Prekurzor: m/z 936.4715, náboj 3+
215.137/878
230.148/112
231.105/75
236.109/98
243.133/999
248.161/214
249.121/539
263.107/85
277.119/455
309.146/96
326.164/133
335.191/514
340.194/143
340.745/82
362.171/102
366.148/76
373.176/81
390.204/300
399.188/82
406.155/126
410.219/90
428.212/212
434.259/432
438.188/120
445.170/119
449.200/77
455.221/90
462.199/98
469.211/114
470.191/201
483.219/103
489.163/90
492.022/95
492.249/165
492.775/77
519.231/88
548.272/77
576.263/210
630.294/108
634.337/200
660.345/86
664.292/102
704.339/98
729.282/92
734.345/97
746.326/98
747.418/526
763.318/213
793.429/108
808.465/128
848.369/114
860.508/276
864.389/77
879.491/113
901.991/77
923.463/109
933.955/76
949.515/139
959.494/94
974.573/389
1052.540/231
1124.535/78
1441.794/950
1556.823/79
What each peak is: 215.137 [a2], 230.148 [y2-H2O], 243.133 [b2], 248.161 [y2], 249.121 [EF-CO internal], 277.119 [EF internal], 335.191 [y3], 340.194 [PNK internal], 362.171 [VDF internal], 390.204 [b3], 434.259 [y4], 449.200 [SVDF internal], 455.221 [DPNK internal], 462.199 [FEGQ internal], 548.272 [a5], 576.263 [b5], 634.337 [y6], 747.418 [y7], 860.508 [y8], 901.991 [y16++], 959.494 [y17++], 1052.540 [y19++], 1441.794 [y13], 1556.823 [y14]
Best candidate: IEFEGQSVDFVDPNKQNLIAEVSTK (99%)
Elemental formula: C124H195N31O43
Mass error: -3.5 ppm
Intensity explained: 62%
Bond coverage: 14 of 24
Protein: Carbamoyl-phosphate synthase [ammonia], mitochondrial (Cps1, P07756)
Residues: 183-207
Protein's organism: Rattus norvegicus
Neutral mass: 2806.393 Da

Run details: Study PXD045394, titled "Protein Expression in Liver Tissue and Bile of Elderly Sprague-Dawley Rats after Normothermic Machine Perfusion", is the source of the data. The sample was prepared from Rattus norvegicus. Sample conditions: strain: Sprague-Dawley; material: liver tissue. Proteins were cut into peptides with trypsin. The peptides were measured on impact II.